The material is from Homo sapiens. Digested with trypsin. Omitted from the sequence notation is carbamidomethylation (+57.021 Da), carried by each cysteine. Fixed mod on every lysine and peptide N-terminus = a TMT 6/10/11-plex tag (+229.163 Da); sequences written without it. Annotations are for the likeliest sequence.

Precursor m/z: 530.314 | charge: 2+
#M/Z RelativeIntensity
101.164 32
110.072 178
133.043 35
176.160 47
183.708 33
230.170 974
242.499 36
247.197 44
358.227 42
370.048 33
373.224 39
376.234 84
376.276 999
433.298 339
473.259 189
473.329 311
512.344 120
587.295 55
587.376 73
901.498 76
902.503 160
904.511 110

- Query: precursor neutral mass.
  Result 1058.613 Da; calc: (m/z − 1.00728) × 2.

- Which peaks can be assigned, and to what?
  376.276 → y1+ +K
473.329 → y2+ +P
587.376 → y4+ +GG
473.259 → b3+ +ADG
587.295 → b5+ +GG
512.344 → y3-H2O+
230.170 → cleaved tag

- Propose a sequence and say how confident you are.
  1) ADGGGPK [strong, 85%]